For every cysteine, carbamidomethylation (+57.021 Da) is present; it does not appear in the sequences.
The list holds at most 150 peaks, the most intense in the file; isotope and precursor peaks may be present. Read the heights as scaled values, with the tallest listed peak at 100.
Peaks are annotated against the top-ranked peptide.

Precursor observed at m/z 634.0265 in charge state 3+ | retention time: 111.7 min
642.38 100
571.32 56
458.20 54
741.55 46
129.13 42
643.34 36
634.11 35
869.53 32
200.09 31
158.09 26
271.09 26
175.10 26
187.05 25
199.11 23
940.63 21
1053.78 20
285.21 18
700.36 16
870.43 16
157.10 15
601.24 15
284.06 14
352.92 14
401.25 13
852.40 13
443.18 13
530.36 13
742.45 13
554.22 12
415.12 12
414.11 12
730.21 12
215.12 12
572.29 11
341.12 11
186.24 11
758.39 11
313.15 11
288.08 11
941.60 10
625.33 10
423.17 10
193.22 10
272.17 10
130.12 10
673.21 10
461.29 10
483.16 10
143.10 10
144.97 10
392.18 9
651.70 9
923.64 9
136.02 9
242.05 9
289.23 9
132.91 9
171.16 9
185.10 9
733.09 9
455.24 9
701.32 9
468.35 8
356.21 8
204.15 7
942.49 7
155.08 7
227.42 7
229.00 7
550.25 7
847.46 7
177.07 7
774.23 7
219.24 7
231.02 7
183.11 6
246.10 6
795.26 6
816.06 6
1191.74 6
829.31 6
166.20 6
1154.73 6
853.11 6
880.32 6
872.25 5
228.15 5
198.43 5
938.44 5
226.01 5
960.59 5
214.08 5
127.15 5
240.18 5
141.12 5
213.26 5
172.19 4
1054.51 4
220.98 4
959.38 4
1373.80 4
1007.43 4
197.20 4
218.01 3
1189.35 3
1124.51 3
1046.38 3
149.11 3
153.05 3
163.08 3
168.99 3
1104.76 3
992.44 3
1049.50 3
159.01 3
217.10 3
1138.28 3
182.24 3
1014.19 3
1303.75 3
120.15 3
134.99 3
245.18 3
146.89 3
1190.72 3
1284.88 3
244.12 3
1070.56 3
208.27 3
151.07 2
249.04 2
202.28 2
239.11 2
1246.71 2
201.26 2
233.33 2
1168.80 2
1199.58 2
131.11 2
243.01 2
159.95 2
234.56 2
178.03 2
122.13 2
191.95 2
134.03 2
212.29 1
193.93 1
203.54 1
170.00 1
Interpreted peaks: y1 at 175.10, y2 at 288.08, y3 at 401.25, y4 at 458.20, y5 at 571.32, y6 at 642.38, y7 at 741.55, y8 at 869.53, y9 at 940.63, y10 at 1053.78, y11 at 1154.73, y12²⁺ at 651.70, b2 at 157.10, b3 at 271.09, b9 at 847.46, b10 at 960.59, y1-NH3 at 158.09, b9-H2O at 829.31, a2 at 129.13, imm F at 120.15, y5 13C at 572.29, y6 13C at 643.34, y7 13C at 742.45, y8 13C at 870.43, y9 13C at 941.60
Putative IDs: {"GVNAADAFTIAQVAIGLLR": "confident, 99%"}
Mods: none
Backbone bonds with an ion: 14 of 18
From protein: Peptidase M20 domain-containing protein 2 (MSMEG_1679, A0QT17)
Position in protein: 187-205
Protein's organism: Mycolicibacterium smegmatis
Order taken from the database: G1-V2, A4-A7

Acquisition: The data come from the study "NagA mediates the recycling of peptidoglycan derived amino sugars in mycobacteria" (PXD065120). The material is from Mycolicibacterium smegmatis. Whole-cell proteomics of Mycobacterium smegmatis wild type and a nagA deletion mutant grown in 7H9 medium to mid-exponential phase. The study asks how loss of the GlcNAc-6-P deacetylase NagA changes cell wall related protein abundance. Sample details: material: whole cells; medium: Middlebrook 7H9; time: mid-exponential phase (OD600 0.8); genotype: wild type. Digestion enzyme: trypsin. Tandem mass spectra were obtained on Orbitrap Fusion. Fragment tolerance: 0.5 m/z.